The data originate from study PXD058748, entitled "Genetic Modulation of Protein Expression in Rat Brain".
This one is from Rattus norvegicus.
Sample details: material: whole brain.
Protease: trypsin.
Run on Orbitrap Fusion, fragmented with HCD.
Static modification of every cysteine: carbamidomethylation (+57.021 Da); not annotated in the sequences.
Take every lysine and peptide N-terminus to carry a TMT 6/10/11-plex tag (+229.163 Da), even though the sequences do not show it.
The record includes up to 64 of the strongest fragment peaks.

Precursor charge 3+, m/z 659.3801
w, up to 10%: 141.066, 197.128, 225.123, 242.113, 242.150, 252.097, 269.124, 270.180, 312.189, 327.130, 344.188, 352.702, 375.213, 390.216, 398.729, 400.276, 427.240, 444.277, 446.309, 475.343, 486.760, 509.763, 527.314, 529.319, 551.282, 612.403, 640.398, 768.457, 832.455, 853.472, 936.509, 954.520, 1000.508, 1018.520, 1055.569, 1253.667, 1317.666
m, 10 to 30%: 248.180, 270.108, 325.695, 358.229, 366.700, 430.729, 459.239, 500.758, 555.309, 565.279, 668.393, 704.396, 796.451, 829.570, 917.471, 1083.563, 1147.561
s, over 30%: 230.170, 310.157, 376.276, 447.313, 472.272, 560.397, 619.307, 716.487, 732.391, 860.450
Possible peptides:
1. QNM[Oxidation]LQGTEIGVLAK (99%)
Mods: oxidation on M3 | Molecular formula: C80[13C]8H152N20[15N]2O26S | Calculated mass: 1975.1178 Da | Error: +0.3 ppm | Backbone bonds with an ion: 13 of 13 | Taxon: Rattus norvegicus
Labelled peaks: y1 376.276, y2 447.313, y3 560.397, y5 716.487, y6 829.570, b1 358.229, b2 472.272, b3 619.307, b4 732.391, b5 860.450, b6 917.471, b7 1018.520, b8 1147.561, b10 1317.666, b3-CH4SO 555.309, b4-CH4SO 668.393, b5-CH4SO 796.451, b6-CH4SO 853.472, b7-CH4SO 954.520, b7-H2O 1000.508, b8-CH4SO 1083.563, b10-CH4SO 1253.667, a2 444.277, a4 704.396, a5 832.455, internal LQ 242.150, internal IGV 270.180, tag ion 230.170